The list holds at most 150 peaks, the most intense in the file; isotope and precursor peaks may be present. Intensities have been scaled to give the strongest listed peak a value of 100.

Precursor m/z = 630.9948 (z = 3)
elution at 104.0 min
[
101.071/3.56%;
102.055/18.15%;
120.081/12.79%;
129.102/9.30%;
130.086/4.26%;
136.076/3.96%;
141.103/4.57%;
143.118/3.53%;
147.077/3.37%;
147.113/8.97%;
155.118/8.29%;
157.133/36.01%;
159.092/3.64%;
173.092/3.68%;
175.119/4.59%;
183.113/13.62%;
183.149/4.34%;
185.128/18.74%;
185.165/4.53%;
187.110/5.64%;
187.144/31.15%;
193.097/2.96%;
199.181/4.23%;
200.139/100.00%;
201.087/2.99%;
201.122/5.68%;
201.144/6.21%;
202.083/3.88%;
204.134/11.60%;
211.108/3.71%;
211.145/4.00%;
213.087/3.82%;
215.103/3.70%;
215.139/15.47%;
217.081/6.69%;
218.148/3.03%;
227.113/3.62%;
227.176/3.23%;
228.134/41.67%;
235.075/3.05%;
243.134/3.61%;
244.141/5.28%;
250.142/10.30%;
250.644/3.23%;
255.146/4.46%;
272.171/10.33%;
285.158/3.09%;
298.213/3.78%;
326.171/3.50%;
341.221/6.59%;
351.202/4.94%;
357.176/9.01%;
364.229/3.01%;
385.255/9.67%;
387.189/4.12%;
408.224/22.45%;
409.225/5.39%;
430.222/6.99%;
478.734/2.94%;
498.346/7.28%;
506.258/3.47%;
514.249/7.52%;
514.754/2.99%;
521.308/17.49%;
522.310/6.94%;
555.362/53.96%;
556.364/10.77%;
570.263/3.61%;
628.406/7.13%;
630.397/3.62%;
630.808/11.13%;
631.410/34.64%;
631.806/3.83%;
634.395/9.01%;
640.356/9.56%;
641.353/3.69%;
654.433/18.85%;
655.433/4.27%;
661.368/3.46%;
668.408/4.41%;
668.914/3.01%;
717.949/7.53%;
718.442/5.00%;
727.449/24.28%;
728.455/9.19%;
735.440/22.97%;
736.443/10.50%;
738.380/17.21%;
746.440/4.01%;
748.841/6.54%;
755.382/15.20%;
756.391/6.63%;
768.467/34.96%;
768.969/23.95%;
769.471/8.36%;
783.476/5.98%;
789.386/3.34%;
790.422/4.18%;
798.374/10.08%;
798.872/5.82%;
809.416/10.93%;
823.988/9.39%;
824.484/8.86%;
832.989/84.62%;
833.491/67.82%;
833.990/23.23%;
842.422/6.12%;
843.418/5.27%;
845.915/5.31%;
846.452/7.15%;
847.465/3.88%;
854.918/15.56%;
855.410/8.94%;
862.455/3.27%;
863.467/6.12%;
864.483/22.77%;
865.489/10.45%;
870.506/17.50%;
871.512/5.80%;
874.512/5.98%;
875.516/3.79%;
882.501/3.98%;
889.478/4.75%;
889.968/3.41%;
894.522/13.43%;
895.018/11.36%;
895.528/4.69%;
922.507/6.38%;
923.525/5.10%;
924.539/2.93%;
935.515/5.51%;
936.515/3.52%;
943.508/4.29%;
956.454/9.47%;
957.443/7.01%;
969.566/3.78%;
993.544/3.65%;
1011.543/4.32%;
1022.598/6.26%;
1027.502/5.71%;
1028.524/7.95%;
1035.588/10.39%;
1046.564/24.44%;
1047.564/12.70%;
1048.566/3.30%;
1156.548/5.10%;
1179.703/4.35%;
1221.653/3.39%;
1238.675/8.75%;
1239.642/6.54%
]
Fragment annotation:
y_1	147.113
y_2	204.134
y_3	351.202
y_4	408.224
y_5	521.308
y_6	634.395
y_7	735.440
y_8	864.483
y_9	935.515
b_2	244.141
b_3	430.222
b_5	640.356
b_6	755.382
b_7	842.422
b_8	956.454
b_8^2	478.734
b_9	1027.502
b_9^2	514.249
b_10	1156.548
y_1-18	129.102
y_1-17	130.086
y_2-17	187.110
b_2-17	227.113
b_10-17^2	570.263
internal-PLD	326.171
imm. E	102.055
imm. F	120.081
imm. W	159.092
y_4 iso1	409.225
b_9^2 iso1	514.754
y_5 iso1	522.310
b_5 iso1	641.353
y_7 iso1	736.443
b_6 iso1	756.391
b_7 iso1	843.418
y_8 iso1	865.489
y_9 iso1	936.515
Proposed peptide: SRWPLDSNAETLIGFGK - almost certain, 99%
Mods: none | Calculated monoisotopic mass: 1889.9636 Da | Backbone bonds with an ion: 14 of 16 | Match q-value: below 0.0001
Likely also present: NLETVRPIVSEVGLLPR (3+), giving y_1 175.119, b_2 228.134, y_2 272.171, b_3 357.176, y_3 385.255, y_5 555.362, y_6 654.433, y_7 783.476, y_8 870.506, b_8 923.525, y_9 969.566, b_9 1022.598, y_11 1179.703, b_11 1238.675

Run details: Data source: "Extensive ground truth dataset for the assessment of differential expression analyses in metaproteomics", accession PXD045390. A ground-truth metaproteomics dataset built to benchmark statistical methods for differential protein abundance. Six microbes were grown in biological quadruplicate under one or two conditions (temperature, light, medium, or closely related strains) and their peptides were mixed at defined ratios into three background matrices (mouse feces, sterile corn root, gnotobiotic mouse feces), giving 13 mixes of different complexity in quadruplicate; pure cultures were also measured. The protein sample was treated with trypsin for digestion. MS2 spectra: HCD, acquired on Orbitrap Exploris 480.